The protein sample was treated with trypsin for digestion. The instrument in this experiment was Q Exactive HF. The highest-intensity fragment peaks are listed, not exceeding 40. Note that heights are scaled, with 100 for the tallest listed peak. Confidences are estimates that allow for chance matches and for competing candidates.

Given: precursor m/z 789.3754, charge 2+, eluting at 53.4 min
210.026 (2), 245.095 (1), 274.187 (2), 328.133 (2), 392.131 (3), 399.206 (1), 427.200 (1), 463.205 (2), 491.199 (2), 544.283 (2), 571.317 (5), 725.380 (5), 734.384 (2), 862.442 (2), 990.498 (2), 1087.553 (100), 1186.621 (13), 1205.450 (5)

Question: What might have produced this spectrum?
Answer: M[+15.9949]PM[+15.9949]VPQQYPAEVR
Match probability: 99%
Alternatives: nothing close

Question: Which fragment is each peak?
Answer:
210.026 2 ?
245.095 1 b2+
274.187 2 y2+
328.133 2 b3-CH4SO+
392.131 3 b3+
399.206 1 ?
427.200 1 b4-CH4SO+
463.205 2 a4+
491.199 2 b4+
544.283 2 y9++
571.317 5 y5+
725.380 5 ?
734.384 2 y6+
862.442 2 y7+
990.498 2 y8+
1087.553 100 y9+
1186.621 13 y10+
1205.450 5 ?

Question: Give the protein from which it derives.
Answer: Uncharacterized protein (CHLRE_01g007850v5, A8JCW1), residues 102 to 114.